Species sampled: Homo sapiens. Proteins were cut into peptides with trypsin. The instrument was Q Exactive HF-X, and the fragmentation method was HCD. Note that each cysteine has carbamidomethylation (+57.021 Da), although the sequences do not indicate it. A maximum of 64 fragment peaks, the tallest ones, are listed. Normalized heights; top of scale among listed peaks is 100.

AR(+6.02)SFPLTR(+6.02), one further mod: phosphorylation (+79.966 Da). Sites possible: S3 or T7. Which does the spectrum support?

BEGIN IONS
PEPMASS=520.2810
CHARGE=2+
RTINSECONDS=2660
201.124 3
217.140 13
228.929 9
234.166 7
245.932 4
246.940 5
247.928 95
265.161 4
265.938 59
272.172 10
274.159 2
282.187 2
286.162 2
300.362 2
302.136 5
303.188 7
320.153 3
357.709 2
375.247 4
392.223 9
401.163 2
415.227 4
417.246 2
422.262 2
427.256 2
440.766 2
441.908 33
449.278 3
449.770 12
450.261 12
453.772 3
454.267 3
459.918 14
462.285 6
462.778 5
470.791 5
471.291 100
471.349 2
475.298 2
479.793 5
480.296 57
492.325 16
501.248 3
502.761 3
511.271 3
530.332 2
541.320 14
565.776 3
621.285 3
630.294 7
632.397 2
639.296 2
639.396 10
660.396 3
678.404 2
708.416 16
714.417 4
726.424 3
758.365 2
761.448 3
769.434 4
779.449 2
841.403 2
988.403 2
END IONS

Site = S3; peptide = AR(+6.02)S(+79.97)FPLTR(+6.02). Fits S3, not T7: y2 at 282.187, y4 at 492.325 and y5 at 639.396.

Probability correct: 99%
Ions assigned:
b2-NH3	217.140
b2	234.166
y2-NH3	265.161
b5-H3PO4++	274.159
y2	282.187
b3-H3PO4	303.188
b3	401.163
b4-H3PO4	450.261
prec-H3PO4++	471.291
y4-NH3	475.298
y4	492.325
prec-H2O++	511.271
y5	639.396
b6-H3PO4	660.396
y6-H3PO4	708.416
b6	758.365
b7-H3PO4	761.448
b7-H2O	841.403